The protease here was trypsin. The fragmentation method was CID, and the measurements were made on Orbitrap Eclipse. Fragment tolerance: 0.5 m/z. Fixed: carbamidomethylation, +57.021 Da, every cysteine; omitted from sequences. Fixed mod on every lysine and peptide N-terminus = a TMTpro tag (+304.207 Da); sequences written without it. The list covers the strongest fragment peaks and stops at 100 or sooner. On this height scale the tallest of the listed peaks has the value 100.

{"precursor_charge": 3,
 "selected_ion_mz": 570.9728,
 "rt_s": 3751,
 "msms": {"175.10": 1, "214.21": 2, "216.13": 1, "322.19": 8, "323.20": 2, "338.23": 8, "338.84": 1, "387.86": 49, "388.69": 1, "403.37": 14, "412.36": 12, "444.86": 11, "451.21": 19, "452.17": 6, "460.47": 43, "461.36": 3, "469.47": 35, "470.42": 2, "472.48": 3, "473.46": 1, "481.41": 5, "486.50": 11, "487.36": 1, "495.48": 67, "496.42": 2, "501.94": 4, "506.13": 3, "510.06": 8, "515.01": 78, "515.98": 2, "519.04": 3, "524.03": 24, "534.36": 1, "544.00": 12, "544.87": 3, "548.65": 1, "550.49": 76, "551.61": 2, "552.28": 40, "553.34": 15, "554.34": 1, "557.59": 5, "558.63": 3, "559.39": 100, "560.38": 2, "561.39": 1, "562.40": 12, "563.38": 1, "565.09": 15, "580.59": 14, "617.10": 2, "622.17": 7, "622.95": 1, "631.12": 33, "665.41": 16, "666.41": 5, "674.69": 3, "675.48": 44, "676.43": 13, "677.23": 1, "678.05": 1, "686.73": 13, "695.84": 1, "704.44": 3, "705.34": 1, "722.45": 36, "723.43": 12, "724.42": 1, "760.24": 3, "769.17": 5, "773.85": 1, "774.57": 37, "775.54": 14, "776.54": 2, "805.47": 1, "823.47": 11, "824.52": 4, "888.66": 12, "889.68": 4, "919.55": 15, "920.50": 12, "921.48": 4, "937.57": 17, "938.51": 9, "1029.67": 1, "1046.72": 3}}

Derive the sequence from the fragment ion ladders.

With m/z 570.9728 and charge 3+, the precursor has a neutral mass of 1709.897 Da.

From a start of water plus a proton (19.018), the y ions read from the C-terminal end:
y2 322.19: +303.17 = maybe F + R, or M(+15.99) + R; order not shown
y3 451.21: +129.02 = E
y4 552.28: +101.07 = T
y5 665.41: +113.13 = L/I
y6 722.45: +57.04 = G
y7 823.47: +101.02 = T
y8 937.57: +114.10 = N
Gap from the last y ion to MH+: 773.33 = an unassigned stretch

Beginning at a proton (1.007), read the b ions from the N-terminus:
b? 562.40: +561.39 = maybe A + W, or C(+57.02) + P, or E + Q, or R + T, after taking off the terminal +304.21; order not shown
b? 675.48: +113.08 = L/I
b? 774.57: +99.09 = V
b? 888.66: +114.09 = N
b? 1046.72: +158.06 = maybe A + S, or G + T; order not shown

From these steps alone: [gap 561.39]LVNTGLTE[gap 303.17]. L = Leu or Ile.

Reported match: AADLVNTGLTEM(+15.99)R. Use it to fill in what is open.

- (+304.21)-AAD: calculated 561.308, observed 561.39
- M(+15.99)R: calculated 303.137, observed 303.17
The whole peptide comes to 1709.894 Da, against 1709.897 measured.

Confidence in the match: confident
Peak annotations: 515.01 is b8-H2O 2+, 495.48 is b7 2+, 387.86 is b5 2+, 675.48 is b4, 460.47 is y8-H2O 2+, 552.28 is y4, 774.57 is b5, 722.45 is y6, 469.47 is y8 2+, 631.12 is b10 2+, 524.03 is b8 2+, 451.21 is y3, 937.57 is y8, 665.41 is y5, 565.09 is precursor-H2O 3+, 553.34 is y4 iso1, 403.37 is y7-H2O 2+, 775.54 is b5 iso1, 580.59 is b9 2+, 676.43 is b4 iso1, 686.73 is b11-H2O 2+, 723.43 is y6 iso1, 888.66 is b6, 562.40 is b3, 412.36 is y7 2+, 823.47 is y7, 444.86 is b6 2+, 486.50 is b7-H2O 2+, 938.51 is y8 iso1, 322.19 is y2, 452.17 is y3 iso1, 666.41 is y5 iso1, 769.17 is b12 2+, 889.68 is b6 iso1, 824.52 is y7 iso1, 519.04 is y9 2+, 704.44 is y6-H2O, 1046.72 is b8, 563.38 is b3 iso1, 705.34 is y6-H2O iso1